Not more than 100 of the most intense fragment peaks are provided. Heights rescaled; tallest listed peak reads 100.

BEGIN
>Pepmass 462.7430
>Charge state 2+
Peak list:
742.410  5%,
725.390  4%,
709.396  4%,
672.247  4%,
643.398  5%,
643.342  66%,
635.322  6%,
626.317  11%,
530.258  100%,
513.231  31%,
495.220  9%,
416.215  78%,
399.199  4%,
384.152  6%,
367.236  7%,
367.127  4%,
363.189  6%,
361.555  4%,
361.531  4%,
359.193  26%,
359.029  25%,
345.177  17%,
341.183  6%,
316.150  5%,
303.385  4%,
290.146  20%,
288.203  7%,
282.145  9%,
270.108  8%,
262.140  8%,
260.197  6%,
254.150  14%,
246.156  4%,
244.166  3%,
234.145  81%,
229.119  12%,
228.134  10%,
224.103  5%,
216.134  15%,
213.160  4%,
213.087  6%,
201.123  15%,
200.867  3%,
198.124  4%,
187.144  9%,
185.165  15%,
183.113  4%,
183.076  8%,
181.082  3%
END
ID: [-17.0265]-QAVINGPDK
Match confidence: very strong
Mods: cyclisation to pyroglutamate on the N-terminus
Chemical formula: C40H65N11O14
Calculated monoisotopic mass: 923.4712 Da
Precursor mass error: +0.2 ppm
Intensity explained: 58%
Cleavages seen: 6 of 8
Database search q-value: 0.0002
Species: Saccharomyces cerevisiae
Neutral mass: 923.471 Da
Order not fixed by the main ion series: Q1-A2, D8-K9
What each peak is: y2 at 262.14 | y3 at 359.19 | y4 at 416.22 | y5 at 530.26 | y6 at 643.34 | y7 at 742.41 | b2 at 183.08 | b3 at 282.15 | y3-18 at 341.18 | y5-17 at 513.23 | y6-17 at 626.32 | y7-17 at 725.39 | a3 at 254.15 | int(VI-28) at 185.17 | int(PD) at 213.09 | int(VI) at 213.16 | int(IN) at 228.13 | int(GPD) at 270.11 | int(NGPD) at 384.15

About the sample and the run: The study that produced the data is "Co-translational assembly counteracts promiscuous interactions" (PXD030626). The origin of the sample is Saccharomyces cerevisiae. Sample conditions: material: affinity pull-down eluate. Proteins were subjected to digestion with trypsin. MS used: Orbitrap Fusion Lumos. Multiply charged fragments may be listed at their singly charged m/z, since the data were charge-deconvoluted.